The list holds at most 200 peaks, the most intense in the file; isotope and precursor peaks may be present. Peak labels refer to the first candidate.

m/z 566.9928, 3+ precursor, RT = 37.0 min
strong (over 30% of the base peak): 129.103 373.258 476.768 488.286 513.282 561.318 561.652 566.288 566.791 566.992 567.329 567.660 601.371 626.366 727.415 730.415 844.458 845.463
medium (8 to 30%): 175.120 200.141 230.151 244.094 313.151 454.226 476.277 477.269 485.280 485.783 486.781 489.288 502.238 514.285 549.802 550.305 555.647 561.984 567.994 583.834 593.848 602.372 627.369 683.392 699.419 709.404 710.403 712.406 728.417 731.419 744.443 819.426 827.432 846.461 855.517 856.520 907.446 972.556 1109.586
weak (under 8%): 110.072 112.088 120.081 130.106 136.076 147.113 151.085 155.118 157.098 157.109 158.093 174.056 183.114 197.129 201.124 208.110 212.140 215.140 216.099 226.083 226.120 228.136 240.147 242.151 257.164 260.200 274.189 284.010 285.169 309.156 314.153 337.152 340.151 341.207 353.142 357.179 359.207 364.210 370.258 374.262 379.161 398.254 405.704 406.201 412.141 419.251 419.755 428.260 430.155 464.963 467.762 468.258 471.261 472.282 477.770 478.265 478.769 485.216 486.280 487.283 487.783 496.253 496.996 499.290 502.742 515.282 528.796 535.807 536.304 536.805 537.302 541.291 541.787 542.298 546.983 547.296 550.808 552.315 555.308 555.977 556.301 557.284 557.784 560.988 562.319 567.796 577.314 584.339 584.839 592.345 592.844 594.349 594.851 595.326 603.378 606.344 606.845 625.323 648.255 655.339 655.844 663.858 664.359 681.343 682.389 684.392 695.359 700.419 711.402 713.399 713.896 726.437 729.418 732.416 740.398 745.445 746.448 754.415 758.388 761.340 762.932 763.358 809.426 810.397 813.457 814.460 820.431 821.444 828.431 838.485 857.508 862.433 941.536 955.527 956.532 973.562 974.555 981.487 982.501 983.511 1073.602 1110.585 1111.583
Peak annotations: 112.088 is immonium R-NH3, 157.109 is y1-H2O, 158.093 is y1-NH3, 175.120 is y1, 197.129 is LT-H2O internal, 212.140 is TK-H2O internal, 215.140 is LT internal, 216.099 is NE-CO internal, 226.083 is NE-H2O internal, 230.151 is TK internal, 242.151 is QL internal, 244.094 is NE internal, 257.164 is y2-NH3, 274.189 is y2, 285.169 is b2, 357.179 is QLD internal, 364.210 is b6++, 370.258 is a3, 373.258 is y3, 374.262 is y3 isotope, 398.254 is b3, 419.251 is b7-H2O++, 419.755 is b7-H2O++ isotope, 428.260 is b7++, 471.261 is y4-NH3, 476.277 is b8-H2O++, 476.768 is b8-NH3++, 477.269 is b8-NH3++ isotope, 477.770 is b8-NH3++ 2nd isotope, 478.265 is y8-NH3++, 478.769 is y8-NH3++ isotope, 485.280 is b8++, 485.783 is b8++ isotope, 486.280 is b8++ 2nd isotope, 486.781 is y8++, 487.283 is y8++ isotope, 487.783 is y8++ 2nd isotope, 488.286 is y4, 489.288 is y4 isotope, 496.253 is b4-NH3, 513.282 is b4, 514.285 is b4 isotope, 528.796 is y9-NH3++, 537.302 is y9++, 541.291 is b9-NH3++, 549.802 is b9++, 550.305 is b9++ isotope, 550.808 is b9++ 2nd isotope, 560.988 is p-H2O+++, 561.318 is p-NH3+++, 561.652 is p-NH3+++ isotope, 561.984 is p-NH3+++ 2nd isotope, 562.319 is p-NH3+++ 3rd isotope, 566.992 is p+++, 567.329 is p+++ isotope, 567.660 is p+++ 2nd isotope, 567.994 is p+++ 3rd isotope, 593.848 is y10++, 594.349 is y10++ isotope, 594.851 is y10++ 2nd isotope, 601.371 is y5, 602.372 is y5 isotope, 603.378 is y5 2nd isotope, 606.344 is b10++, 606.845 is b10++ isotope, 626.366 is b5, 627.369 is b5 isotope, 655.339 is b11-NH3++, 655.844 is b11-NH3++ isotope, 663.858 is b11++, 664.359 is b11++ isotope, 699.419 is a6, 700.419 is a6 isotope, 709.404 is b6-H2O, 710.403 is b6-H2O isotope, 711.402 is b6-H2O 2nd isotope, 712.406 is y6-H2O, 713.399 is b12++, 713.896 is b12++ isotope, 727.415 is b6, 728.417 is b6 isotope, 729.418 is b6 2nd isotope, 730.415 is y6, 731.419 is y6 isotope, 732.416 is y6 2nd isotope, 754.415 is b13-NH3++, 762.932 is b13++, 827.432 is y7-NH3, 828.431 is y7-NH3 isotope, 838.485 is b7-NH3, 844.458 is y7, 845.463 is y7 isotope, 846.461 is y7 2nd isotope, 855.517 is b7, 856.520 is b7 isotope, 955.527 is y8-NH3, 956.532 is y8-NH3 isotope, 972.556 is y8, 973.562 is y8 isotope, 1073.602 is y9
Candidate: RQLDLTKNEIDVVR
Match confidence: 0.99
Chemical formula: C72H127N23O24
Error: +8.3 ppm
Explained intensity: 72%
Bond coverage: 12 of 13
Protein match: Tumor necrosis factor receptor superfamily member 10A (TNFRSF10A, O00220)
Protein positions: 385-398
Residues whose order the peaks leave open: R1-Q2

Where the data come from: The biological source of the sample is Homo sapiens. Ion dissociation was performed by HCD.